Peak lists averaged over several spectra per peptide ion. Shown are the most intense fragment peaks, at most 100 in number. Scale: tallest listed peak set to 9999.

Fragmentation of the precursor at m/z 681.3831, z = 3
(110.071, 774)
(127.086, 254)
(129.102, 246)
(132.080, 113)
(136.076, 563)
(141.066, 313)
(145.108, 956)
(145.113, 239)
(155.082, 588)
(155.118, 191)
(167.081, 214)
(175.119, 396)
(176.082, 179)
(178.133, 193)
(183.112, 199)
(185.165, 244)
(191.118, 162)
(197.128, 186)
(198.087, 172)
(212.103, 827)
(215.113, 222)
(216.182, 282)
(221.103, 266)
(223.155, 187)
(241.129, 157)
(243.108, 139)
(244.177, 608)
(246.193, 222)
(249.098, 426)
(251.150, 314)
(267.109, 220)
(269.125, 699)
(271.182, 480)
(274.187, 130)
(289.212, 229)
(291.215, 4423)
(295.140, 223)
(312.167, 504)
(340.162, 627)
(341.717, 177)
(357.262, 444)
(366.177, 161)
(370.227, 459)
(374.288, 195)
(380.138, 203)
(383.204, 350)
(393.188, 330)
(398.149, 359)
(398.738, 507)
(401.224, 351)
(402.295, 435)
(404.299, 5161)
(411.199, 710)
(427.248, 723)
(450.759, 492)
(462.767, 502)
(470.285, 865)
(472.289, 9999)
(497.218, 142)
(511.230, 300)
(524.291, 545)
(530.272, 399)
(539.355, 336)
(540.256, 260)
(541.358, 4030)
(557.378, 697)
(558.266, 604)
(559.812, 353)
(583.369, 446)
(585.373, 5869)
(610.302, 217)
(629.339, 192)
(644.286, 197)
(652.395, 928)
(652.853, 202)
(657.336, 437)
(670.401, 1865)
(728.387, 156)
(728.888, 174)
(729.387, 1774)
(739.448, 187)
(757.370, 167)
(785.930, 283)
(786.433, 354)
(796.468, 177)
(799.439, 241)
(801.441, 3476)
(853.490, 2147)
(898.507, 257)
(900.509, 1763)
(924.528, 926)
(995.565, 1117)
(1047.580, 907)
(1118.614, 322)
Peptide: [+144.1021]-VIDLPGGGAAFVMEHLK[+144.1021]
Posterior probability: 99%
Modified residues: an iTRAQ 4-plex tag on the N-terminus and an iTRAQ 4-plex tag on K17; Molecular formula: C88[13C]6H152N22[15N]2O24S; Cleavages seen: 15 of 16
Marked peaks: 110.071 immonium H, 127.086 internal-PG-CO, 145.108 tag ion, 155.082 internal-PG, 212.103 internal-PGG, 216.182 a1, 223.155 internal-HL-CO, 243.108 internal-GGGA, 244.177 b1, 249.098 internal-EH-H2O, 251.150 internal-HL, 267.109 internal-EH, 269.125 internal-PGGG, 271.182 y3^2, 274.187 y1-NH3, 291.215 y1, 340.162 internal-PGGGA, 357.262 b2, 380.138 internal-MEH-H2O, 398.149 internal-MEH, 401.224 y5^2, 404.299 y2, 411.199 internal-PGGGAA, 450.759 y6^2, 472.289 b3, 497.218 internal-VMEH, 511.230 internal-MEHL, 524.291 y7^2, 541.358 y3, 557.378 a4, 559.812 y8^2, 585.373 b4, 652.395 y4-H2O, 670.401 y4, 729.387 y13^2, 739.448 b6, 785.930 y14^2, 786.433 y14^2 iso1, 796.468 b7, 801.441 y5, 853.490 b8, 900.509 y6, 924.528 b9, 995.565 b10, 1047.580 y7, 1118.614 y8

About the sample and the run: The sample material stems from Plasmodium falciparum. Fragmentation technique: HCD.